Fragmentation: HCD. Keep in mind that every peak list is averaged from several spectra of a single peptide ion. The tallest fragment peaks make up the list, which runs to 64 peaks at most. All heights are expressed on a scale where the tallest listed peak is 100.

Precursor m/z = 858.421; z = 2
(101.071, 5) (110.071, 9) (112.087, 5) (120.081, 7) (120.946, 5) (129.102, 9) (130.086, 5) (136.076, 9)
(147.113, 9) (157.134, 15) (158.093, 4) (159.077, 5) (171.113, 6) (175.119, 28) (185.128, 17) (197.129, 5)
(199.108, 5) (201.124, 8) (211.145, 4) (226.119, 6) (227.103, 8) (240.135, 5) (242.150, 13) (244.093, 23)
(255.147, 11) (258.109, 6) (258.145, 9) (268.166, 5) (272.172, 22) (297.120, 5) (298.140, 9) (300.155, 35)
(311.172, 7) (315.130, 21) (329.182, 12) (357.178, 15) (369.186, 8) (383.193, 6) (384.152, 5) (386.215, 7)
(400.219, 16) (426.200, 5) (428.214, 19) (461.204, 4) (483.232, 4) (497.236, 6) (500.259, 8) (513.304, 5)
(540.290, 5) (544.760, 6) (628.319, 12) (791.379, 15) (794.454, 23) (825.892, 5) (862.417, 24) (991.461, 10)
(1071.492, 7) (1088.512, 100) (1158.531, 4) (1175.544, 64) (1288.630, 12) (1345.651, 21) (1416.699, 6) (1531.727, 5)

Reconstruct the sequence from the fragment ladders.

The uncharged mass of the precursor at m/z 858.421 (2+) is 1714.827 Da.

y ladder from the C-terminus, baseline water + proton = 19.018:
y1 175.119: +156.101 = R
y2 272.172: +97.053 = P
y3 386.215: +114.043 = N
y4 500.259: +114.044 = N
y6 791.379: +291.120 = a gap that could be Q + Y
y7 862.417: +71.038 = A
y8 991.461: +129.044 = E
y10 1175.544: +184.083 = a gap that could be P + S
y11 1288.630: +113.086 = L/I
y12 1345.651: +57.021 = G
y13 1416.699: +71.048 = A
y14 1531.727: +115.028 = D
Spacing between the final y ion and MH+: 184.11 = a gap that could be A + L/I

The b ions, taken from the N-terminus, build up from a proton (1.007):
b2 185.128: +184.121 = a gap that could be A + L/I
b3 300.155: +115.027 = D
b 428.214: +128.059 = a gap that could be Q, or A + G

Sequence with mass gaps: {184.121}DAGL{184.083}EA{291.120}NNPR. Mass does not tell L from I, so L stands for either.

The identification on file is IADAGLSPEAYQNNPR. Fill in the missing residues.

The gap of 184.121 is IA, calculated 184.121.
The gap of 184.083 is SP, calculated 184.085.
The gap of 291.120 is YQ, calculated 291.122.
Its calculated mass is 1714.827 Da, and the precursor gives 1714.827.

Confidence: 99%
Ion assignments:
immonium Q 101.07
immonium R-NH3 112.09
immonium Y 136.08
a2 157.13
y1-NH3 158.09
internal-GL 171.11
y1 175.12
b2 185.13
internal-PE-CO 199.11
internal-LS 201.12
internal-PE 227.10
internal-GLS-H2O 240.14
internal-AGL 242.15
internal-DAG 244.09
y2-NH3 255.15
internal-ADA 258.11
internal-GLS 258.15
y2 272.17
internal-PEA 298.14
b3 300.16
internal-ADAG 315.13
internal-AGLS 329.18
internal-DAGL 357.18
y3-NH3 369.19
y3 386.22
a5 400.22
b5 428.21
internal-PEAY 461.20
y4-NH3 483.23
y4 500.26
y9++ 544.76
y6 791.38
y7 862.42
y8 991.46
y9-NH3 1071.49
y10 1175.54
y11 1288.63
y12 1345.65
y13 1416.70
y14 1531.73